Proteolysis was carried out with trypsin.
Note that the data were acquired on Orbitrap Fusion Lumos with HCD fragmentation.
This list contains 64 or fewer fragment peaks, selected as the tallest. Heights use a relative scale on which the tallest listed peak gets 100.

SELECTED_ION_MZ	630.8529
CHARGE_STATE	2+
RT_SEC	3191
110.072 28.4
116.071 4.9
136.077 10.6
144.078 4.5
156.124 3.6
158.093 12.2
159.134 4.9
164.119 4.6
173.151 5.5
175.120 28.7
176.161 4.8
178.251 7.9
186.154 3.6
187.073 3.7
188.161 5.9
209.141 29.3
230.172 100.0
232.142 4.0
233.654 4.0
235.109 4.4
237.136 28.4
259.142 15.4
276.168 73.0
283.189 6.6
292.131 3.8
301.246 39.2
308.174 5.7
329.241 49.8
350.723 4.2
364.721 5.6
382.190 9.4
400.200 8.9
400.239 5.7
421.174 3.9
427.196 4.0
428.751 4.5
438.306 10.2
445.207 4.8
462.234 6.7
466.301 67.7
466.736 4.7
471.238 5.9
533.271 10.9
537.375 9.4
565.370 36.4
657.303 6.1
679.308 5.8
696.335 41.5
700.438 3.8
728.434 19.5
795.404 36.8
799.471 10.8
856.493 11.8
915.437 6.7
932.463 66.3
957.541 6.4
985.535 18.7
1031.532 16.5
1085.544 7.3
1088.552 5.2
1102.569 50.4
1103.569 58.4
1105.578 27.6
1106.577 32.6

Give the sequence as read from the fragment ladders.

The precursor appears at m/z 630.8529 with charge 2+; its neutral mass is 1259.691 Da.

y series read C-terminus first; origin at water plus a proton (19.018):
y1 175.120: +156.102 = R
y2 276.168: +101.048 = T
y? 462.234: +186.066 = a gap that could be W, or A + D, or E + G
y? 533.271: +71.037 = A
y? 696.335: +163.064 = Y
y? 795.404: +99.069 = V
y? 932.463: +137.059 = H
From the last y ion to the intact peptide (MH+): 328.24 = V with the terminal +229.16

b series (read from the N-terminus; start 1.007, a proton):
b1 329.241: +328.234 = V with the terminal +229.16
b2 466.301: +137.060 = H
b3 565.370: +99.069 = V
b4 728.434: +163.064 = Y
b5 799.471: +71.037 = A
b6 856.493: +57.022 = G
b7 985.535: +129.042 = E
Mass difference, last b ion to MH+ minus H2O: 257.15 = a gap that could be R + T

Spectrum assigned to [TMT6plex]-VHVYAGETR (calc. 1259.683 Da).

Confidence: very high
Explained peaks: 175.120 -> y1, 276.168 -> y2, 462.234 -> y4, 533.271 -> y5, 696.335 -> y6, 795.404 -> y7, 932.463 -> y8, 466.736 -> y8(2+), 329.241 -> b1, 466.301 -> b2, 565.370 -> b3, 728.434 -> b4, 364.721 -> b4(2+), 799.471 -> b5, 400.239 -> b5(2+), 856.493 -> b6, 428.751 -> b6(2+), 985.535 -> b7, 158.093 -> y1-17, 259.142 -> y2-17, 445.207 -> y4-17, 679.308 -> y6-17, 915.437 -> y8-17, 301.246 -> a1, 438.306 -> a2, 537.375 -> a3, 700.438 -> a4, 957.541 -> a7, 187.073 -> int. GE, 209.141 -> int. HV-28, 235.109 -> int. YA, 237.136 -> int. HV, 292.131 -> int. YAG, 400.200 -> int. HVY, 421.174 -> int. YAGE, 471.238 -> int. HVYA, 110.072 -> immonium H, 136.077 -> immonium Y, 230.172 -> cleaved tag